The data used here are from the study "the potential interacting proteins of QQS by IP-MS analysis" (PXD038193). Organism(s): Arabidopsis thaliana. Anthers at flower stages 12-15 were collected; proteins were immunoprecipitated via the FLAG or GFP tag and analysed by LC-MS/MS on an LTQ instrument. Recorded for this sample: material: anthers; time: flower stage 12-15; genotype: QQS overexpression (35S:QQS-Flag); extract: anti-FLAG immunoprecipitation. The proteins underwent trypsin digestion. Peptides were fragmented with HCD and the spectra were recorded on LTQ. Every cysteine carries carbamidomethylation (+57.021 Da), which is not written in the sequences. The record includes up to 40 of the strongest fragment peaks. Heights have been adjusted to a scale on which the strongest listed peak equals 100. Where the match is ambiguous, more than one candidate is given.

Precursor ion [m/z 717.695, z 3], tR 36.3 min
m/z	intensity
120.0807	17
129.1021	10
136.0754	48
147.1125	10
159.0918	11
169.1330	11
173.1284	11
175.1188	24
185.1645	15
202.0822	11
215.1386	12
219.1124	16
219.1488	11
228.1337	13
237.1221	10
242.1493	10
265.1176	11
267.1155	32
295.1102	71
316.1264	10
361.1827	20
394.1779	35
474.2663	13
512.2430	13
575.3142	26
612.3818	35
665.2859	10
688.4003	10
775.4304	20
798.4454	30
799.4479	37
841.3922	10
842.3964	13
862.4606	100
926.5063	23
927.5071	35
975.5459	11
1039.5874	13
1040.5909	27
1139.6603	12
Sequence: YTTNGGAPVSNNISSLTIGER
Conf.: 99%
Formula: C90H147N27O34
Theoretical neutral mass: 2150.0604 Da
Share of listed intensity explained: 38%
Cleavages seen: 10 of 20
Specificity: one end was not made by the enzyme
Peaks accounted for:
immonium Y 136.0754
y1 175.1188
a2 237.1221
b2 265.1176
int. SNN 316.1264
y3 361.1827
y4 474.2663
int. PVSNN 512.2430
y5 575.3142
b7 665.2859
y6 688.4003
y7 775.4304
y8 862.4606
y9 975.5459